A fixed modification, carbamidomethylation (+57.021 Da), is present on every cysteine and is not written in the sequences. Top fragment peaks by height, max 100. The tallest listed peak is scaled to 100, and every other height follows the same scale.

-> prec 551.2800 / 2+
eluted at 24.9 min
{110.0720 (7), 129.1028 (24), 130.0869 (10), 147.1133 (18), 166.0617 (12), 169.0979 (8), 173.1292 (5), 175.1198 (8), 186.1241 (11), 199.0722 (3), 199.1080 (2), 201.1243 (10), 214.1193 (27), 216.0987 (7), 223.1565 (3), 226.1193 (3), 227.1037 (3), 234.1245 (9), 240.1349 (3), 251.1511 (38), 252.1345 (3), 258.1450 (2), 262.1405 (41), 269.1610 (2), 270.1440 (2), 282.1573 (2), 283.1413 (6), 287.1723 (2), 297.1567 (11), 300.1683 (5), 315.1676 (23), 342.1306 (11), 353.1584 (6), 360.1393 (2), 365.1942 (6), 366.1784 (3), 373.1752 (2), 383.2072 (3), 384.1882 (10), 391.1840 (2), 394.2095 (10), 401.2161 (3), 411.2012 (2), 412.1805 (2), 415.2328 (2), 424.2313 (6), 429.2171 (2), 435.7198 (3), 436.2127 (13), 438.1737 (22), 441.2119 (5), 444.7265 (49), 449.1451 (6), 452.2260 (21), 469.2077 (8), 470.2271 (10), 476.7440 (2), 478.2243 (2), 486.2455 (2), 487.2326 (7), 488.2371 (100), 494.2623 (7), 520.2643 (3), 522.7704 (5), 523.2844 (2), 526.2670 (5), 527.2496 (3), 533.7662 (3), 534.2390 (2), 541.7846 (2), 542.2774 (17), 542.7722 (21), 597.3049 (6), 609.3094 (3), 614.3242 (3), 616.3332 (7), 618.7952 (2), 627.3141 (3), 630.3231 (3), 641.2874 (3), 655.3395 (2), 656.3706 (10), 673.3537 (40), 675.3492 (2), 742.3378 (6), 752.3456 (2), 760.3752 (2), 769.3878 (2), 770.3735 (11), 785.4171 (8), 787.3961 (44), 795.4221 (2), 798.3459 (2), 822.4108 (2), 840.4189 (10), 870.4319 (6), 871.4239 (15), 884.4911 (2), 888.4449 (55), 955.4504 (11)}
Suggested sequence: GGVTNGKPEDK (confidence 0.90)
Modifications: none
Chemical formula: C45H76N14O18
Cleavages seen: 10 of 10
Protein match: Complex I assembly factor ACAD9, mitochondrial (ACAD9, Q9H845)
Protein positions: 252-262
Peak assignments: y1-H2O+ 129.10, y1-NH3+ 130.09, y1+ 147.11, int(VT-CO) 173.13, a3+ 186.12, int(PE-CO) 199.11, int(VT) 201.12, b3+ 214.12, int(TN) 216.10, int(PE) 227.10, int(GVT-H2O) 240.13, int(GVT) 258.15, y2+ 262.14, a4+ 287.17, b4-H2O+ 297.16, int(NGK) 300.17, b4+ 315.17, int(PED) 342.13, y3-H2O+ 373.18, y3+ 391.18, int(TNGK) 401.22, b5-H2O+ 411.20, b5-NH3+ 412.18, y8-H2O++ 435.72, y8-NH3++ 436.21, y8++ 444.73, b6-NH3+ 469.21, y4-H2O+ 470.23, b10++ 478.22, y4+ 488.24, y9++ 494.26, y10++ 522.77, p-H2O++ 542.28, p-NH3++ 542.77, b7-NH3+ 597.30, b7+ 614.32, y5+ 616.33, y6-H2O+ 655.34, y6+ 673.35, y7-H2O+ 769.39, y7-NH3+ 770.37, y7+ 787.40, b9-H2O+ 822.41, b9+ 840.42, y8-H2O+ 870.43, y8-NH3+ 871.42, y8+ 888.44, b10+ 955.45

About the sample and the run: The analysed material came from Homo sapiens. The spectra were recorded with HCD fragmentation.